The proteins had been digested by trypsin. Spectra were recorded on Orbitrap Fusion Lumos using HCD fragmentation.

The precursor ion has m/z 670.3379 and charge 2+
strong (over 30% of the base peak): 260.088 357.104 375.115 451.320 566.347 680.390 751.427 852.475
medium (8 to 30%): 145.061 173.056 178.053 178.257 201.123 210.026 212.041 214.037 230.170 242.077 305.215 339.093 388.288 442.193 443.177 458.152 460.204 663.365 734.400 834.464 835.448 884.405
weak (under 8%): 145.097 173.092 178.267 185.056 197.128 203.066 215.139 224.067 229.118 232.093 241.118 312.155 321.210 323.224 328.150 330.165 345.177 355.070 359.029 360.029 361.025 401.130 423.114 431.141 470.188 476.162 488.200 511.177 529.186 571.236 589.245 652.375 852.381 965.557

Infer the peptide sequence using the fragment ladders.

Precursor at m/z 670.3379 and 2+, hence neutral mass 1338.661 Da.

Reading the y ions from the C-terminus, with water plus a proton (19.018) as the start:
y1 451.320: +432.302 = K(+304.21)
y2 566.347: +115.027 = D
y3 680.390: +114.043 = N
y4 751.427: +71.037 = A
y5 852.475: +101.048 = T
y6 965.557: +113.082 = L/I
Subtract the last y ion from the whole peptide (MH+): 374.11 = residues left unassigned

With a proton (1.007) as the starting point, the b ladder from the N-terminus reads:
b2 173.056: +172.049 = a gap that could be D + G
b3 260.088: +87.032 = S
b4 375.115: +115.027 = D
b5 488.200: +113.085 = L/I
b6 589.245: +101.045 = T

Result: <172.049>SDLTANDK[TMTpro], incomplete where a mass is shown. Mass does not tell L from I, so L stands for either.

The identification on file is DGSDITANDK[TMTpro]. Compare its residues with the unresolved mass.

Gap 172.049 -> DG (172.048)
Its calculated mass is 1338.659 Da, and the precursor gives 1338.661.

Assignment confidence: 99%
Interpreted peaks:
145.061  a2
145.097  internal TA-28
173.056  b2
173.092  internal TA
185.056  internal SD-18
197.128  internal IT-18
201.123  internal DI-28
203.066  internal SD
215.139  internal IT
229.118  internal DI
232.093  a3
242.077  b3-18
260.088  b3
305.215  tag ion
312.155  internal DIT-18
330.165  internal DIT
357.104  b4-18
375.115  b4
451.320  y1
460.204  a5
470.188  b5-18
488.200  b5
566.347  y2
571.236  b6-18
589.245  b6
663.365  y3-17
680.390  y3
734.400  y4-17
751.427  y4
834.464  y5-18
835.448  y5-17
852.475  y5
965.557  y6